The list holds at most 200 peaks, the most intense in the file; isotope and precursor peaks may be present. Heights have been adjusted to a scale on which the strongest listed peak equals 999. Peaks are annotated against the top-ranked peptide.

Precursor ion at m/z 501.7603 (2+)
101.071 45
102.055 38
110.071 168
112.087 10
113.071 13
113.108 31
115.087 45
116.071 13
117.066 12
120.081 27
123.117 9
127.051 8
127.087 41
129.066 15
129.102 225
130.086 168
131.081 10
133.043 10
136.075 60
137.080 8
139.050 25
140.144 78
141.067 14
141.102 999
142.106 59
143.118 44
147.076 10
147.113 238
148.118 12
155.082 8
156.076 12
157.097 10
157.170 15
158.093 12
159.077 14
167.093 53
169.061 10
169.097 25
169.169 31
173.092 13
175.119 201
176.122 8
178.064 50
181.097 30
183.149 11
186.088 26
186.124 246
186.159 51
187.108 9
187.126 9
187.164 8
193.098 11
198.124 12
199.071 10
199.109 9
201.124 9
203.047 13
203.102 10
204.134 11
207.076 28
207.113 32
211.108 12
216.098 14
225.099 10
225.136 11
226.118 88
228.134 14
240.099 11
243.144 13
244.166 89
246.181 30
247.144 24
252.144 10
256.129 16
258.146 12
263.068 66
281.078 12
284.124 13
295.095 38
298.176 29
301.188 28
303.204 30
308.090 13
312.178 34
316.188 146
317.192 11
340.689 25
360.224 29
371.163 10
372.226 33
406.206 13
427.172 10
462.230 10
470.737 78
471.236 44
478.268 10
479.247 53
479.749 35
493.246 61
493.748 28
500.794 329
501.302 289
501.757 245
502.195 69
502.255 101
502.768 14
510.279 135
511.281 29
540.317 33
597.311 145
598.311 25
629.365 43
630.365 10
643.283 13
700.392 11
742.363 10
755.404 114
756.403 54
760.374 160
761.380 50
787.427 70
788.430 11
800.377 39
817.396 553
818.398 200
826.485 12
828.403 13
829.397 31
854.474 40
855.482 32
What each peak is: 175.119 y1; 312.178 y2; 510.279 y4; 597.311 y5; 760.374 y6; 817.396 y7; 186.124 b1; 243.144 b2; 406.206 b3; 493.246 b4; 828.403 b7; 158.093 y1-NH3; 742.363 y6-H2O; 800.377 y7-NH3; 225.136 b2-H2O; 226.118 b2-NH3; 501.757 parent++; 110.071 imm H; 112.087 imm R-NH3; 136.075 imm Y; 137.080 imm Y iso1; 176.122 y1 iso1; 187.126 b1 iso1; 502.255 parent++ iso1; 511.281 y4 iso1; 598.311 y5 iso1; 761.380 y6 iso1; 818.398 y7 iso1
Best hit: [Carbamidomethyl]-KGYSPTHR [0.80]; else K[Carbamidomethyl]GYSPTHR [0.10]
Protein match: Filaggrin (FLG, P20930)
Residues: 162-169
Organism: Homo sapiens
Measured neutral mass: 1001.506 Da

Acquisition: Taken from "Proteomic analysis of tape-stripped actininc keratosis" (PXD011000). The sample was sourced from Homo sapiens. Tape-stripped stratum corneum; RapiGest extraction with sonication and heating, TCEP reduction, iodoacetamide alkylation, trypsin digestion, Oasis HLB desalting; label-free LC-MS/MS on Q Exactive. Conditions of this sample: material: skin stratum corneum (tape strip); clinical group: actinic keratosis lesion. Enzyme: trypsin. Instrument and fragmentation method: Q Exactive, HCD.